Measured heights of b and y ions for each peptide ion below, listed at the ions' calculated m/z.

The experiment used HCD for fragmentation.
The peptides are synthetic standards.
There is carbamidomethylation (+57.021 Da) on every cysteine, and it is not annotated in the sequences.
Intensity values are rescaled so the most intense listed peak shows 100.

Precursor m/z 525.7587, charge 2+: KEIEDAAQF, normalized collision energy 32
686.336:100 b6
166.086:98 y1
757.373:75 b7
615.298:39 b5
885.431:30 b8
371.229:18 b3
294.145:13 y2
500.271:10 b4
343.671:7 b6^2
258.145:6 b2

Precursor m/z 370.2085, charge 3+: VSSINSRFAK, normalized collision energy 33
722.394:100 y6
835.478:26 y7
608.352:24 y5
147.113:17 y1
418.243:11 y7^2
461.759:9 y8^2
187.108:7 b2
361.701:7 y6^2
505.275:7 y9^2
218.150:5 y2
365.218:4 y3
521.319:4 y4
183.113:3 y3^2
922.510:3 y8

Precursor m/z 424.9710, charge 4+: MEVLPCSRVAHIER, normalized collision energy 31
612.817:100 y10^2
408.880:46 y10^3
564.291:15 y9^2
669.359:15 y11^2
261.090:10 b2
175.119:5 y1
484.275:5 y8^2
417.246:4 y3
446.575:4 y11^3
304.162:2 y2
360.159:2 b3
554.305:2 y4
277.656:1 y4^2
718.893:1 y12^2

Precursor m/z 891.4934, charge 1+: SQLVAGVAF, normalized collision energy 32
329.182:100 b3
216.098:77 b2
556.309:34 b6
428.250:26 b4
655.377:13 b7
499.287:12 b5
237.123:10 y2
464.250:7 y5
726.414:4 b8
393.213:3 y4
166.086:2 y1
563.319:1 y6

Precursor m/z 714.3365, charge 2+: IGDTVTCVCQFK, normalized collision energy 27
942.417:100 y7
841.370:36 y6
147.113:33 y1
582.270:24 y4
1041.486:21 y8
1314.582:21 y11
681.339:18 y5
387.187:16 b4
286.140:15 b3
294.181:13 y2
587.304:9 b6
422.240:8 y3
486.256:7 b5
1142.533:6 y9

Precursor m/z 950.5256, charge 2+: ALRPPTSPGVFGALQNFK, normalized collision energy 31
341.230:100 b3
294.181:55 y2
408.224:48 y3
626.346:43 b13^2
976.557:43 b10
1251.684:37 b13
1364.769:36 b14
1492.827:31 b15
590.827:30 b12^2
147.113:28 y1
723.415:28 b7
536.283:26 y4
877.489:24 b9
1123.626:24 b11
1559.822:24 y15
649.367:23 y5
780.414:20 y15^2
924.494:20 y8
1180.647:17 b12
1177.636:15 y11
777.425:14 y7
636.383:13 b6
682.888:12 b14^2
1606.870:12 b16
746.917:10 b15^2
803.939:10 b16^2
185.128:7 b2
858.465:7 y16^2
720.404:6 y6
488.782:5 b10^2
562.317:5 b11^2
1264.668:5 y12
439.248:3 b9^2
1080.584:3 y10

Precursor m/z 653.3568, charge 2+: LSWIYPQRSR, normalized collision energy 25
643.363:100 y5
387.203:90 b3
553.299:71 y8^2
175.119:64 y1
806.427:59 y6
500.287:44 b4
596.815:44 y9^2
460.259:43 y7^2
663.350:41 b5
403.717:36 y6^2
322.185:30 y5^2
262.151:25 y2
1131.595:21 b9
919.511:18 y7
1044.562:15 b8

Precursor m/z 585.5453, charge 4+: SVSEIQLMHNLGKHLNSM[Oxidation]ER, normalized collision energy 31
718.358:100 y18^3
187.108:43 b2
646.333:33 y16^3
791.883:33 y13^2
726.362:30 y12^2
848.424:28 y14^2
451.711:25 y7^2
765.356:20 y6
652.272:16 y5
912.454:16 y15^2
657.833:11 y11^2
902.415:11 y7
608.638:10 y15^3
689.347:10 y17^3
175.119:9 y1
968.996:9 y16^2
344.175:8 y8^3
751.381:8 y19^3
544.269:6 y9^2
565.952:6 y14^3
538.229:5 y4
600.811:5 y10^2
1087.531:5 y9
274.140:3 b3
484.577:3 y12^3
722.354:3 b19^3
1252.635:3 b11
403.182:2 b4
516.266:2 b5
528.257:2 y13^3
601.317:2 b16^3
1033.517:2 y17^2
1314.658:2 y11
304.162:1 y2
515.759:1 y8^2

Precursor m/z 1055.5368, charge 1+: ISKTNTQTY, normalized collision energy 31
430.266:100 b4
544.309:100 b5
773.415:93 b7
645.357:91 b6
855.421:89 y7
874.463:66 b8
329.218:50 b3
942.453:47 y8
411.187:21 y3
727.326:21 y6
182.081:19 y1
626.278:18 y5
512.235:17 y4
283.129:14 y2
201.123:8 b2

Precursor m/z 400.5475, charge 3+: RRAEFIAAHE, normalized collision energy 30
458.262:100 b8^2
422.743:68 b7^2
148.060:17 y1
387.224:16 b6^2
285.119:15 y2
257.148:8 b4^2
526.791:7 b9^2
330.682:6 b5^2
427.194:5 y4
513.289:4 b4
844.479:4 b7
540.278:3 y5
915.516:3 b8
157.108:2 b2^2
356.156:2 y3
773.442:1 b6

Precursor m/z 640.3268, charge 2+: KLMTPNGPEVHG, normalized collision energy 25
602.811:100 b11^2
806.379:97 y8
213.098:83 y2
1067.555:49 b10
1038.467:46 y10
474.274:41 b4
907.427:28 y9
312.167:24 y3
1151.551:23 y11
242.186:20 b2
373.227:20 b3
968.487:18 b9
595.283:14 y6
403.693:9 y8^2
709.326:7 y7
576.279:6 y11^2
538.262:5 y5
685.370:5 b6
454.217:4 y9^2
484.747:3 b9^2
534.281:2 b10^2
742.392:2 b7
519.737:1 y10^2

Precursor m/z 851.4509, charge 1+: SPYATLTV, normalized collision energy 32
348.155:100 b3
419.193:79 b4
520.240:47 b5
185.092:43 b2
219.134:24 y2
633.324:12 b6
734.372:5 b7
764.419:1 y7